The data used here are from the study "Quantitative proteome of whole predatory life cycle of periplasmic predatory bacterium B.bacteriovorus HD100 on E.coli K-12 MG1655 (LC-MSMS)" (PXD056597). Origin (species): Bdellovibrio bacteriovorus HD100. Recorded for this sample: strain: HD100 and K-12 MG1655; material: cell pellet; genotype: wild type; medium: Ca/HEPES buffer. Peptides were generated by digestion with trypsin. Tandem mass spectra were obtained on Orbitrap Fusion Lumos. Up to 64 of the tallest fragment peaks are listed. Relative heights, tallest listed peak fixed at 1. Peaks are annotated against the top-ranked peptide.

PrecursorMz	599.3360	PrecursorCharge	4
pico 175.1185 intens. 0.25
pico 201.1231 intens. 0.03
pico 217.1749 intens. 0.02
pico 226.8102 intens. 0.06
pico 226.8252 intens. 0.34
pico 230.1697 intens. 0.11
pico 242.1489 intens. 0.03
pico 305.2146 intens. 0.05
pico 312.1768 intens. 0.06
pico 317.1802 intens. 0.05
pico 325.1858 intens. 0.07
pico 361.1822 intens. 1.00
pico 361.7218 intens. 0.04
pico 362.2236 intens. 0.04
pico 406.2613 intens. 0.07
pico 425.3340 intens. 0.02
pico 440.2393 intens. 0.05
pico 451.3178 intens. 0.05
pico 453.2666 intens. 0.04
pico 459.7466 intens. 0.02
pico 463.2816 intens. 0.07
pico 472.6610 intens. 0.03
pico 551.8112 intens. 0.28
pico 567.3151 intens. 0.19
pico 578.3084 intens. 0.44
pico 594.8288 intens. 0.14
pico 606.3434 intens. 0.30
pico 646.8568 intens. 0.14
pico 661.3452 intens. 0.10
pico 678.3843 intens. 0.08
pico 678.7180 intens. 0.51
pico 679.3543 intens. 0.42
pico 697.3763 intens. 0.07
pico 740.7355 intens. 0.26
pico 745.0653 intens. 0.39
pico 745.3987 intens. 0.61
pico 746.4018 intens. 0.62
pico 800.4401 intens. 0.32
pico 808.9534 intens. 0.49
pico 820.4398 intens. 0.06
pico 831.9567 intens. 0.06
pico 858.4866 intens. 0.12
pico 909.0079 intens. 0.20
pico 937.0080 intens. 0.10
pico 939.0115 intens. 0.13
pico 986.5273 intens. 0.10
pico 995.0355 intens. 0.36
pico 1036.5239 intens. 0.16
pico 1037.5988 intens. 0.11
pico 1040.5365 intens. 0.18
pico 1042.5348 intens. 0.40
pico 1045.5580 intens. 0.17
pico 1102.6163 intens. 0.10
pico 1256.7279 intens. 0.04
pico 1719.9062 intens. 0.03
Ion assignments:
175.1185,y1 +R
361.1822,y3 +GE
1102.6163,y7
551.8112,y7++
453.2666,y9+++ +VR
808.9534,y12++ +TGT
858.4866,y13++ +V
909.0079,y14++ +T
606.3434,y14+++
995.0355,y16++ +GD
406.2613,b1 +[+304.2071]-T
463.2816,b2 +G
578.3084,b3 +D
679.3543,b4 +T
646.8568,b10++
678.7180,b14+++
740.7355,b16+++ +GE
800.4401,y12-NH3++
986.5273,y16-NH3++
661.3452,b4-H2O
594.8288,precursor-H2O++++
201.1231,internal-TV
305.2146,intact tag
Interpretation: [+304.2071]-TGDTVTGTVRPPK[+304.2071]DGER (99%)
PTMs: a TMTpro tag on the N-terminus and a TMTpro tag on K13
Chemical formula: C89[13C]14H174N26[15N]4O34
Mass error: -0.5 ppm
Explained intensity: 57%
Bonds covered: 9 of 16
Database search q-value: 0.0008
Source protein: Transcription termination factor Rho (rho, Q6MRL2)
Protein positions: 257-273
Protein's organism: Bdellovibrio bacteriovorus
Neutral mass: 2393.315 Da
Order not fixed by the main ion series: T6-T8, V9-R10, P11-D14, G15-E16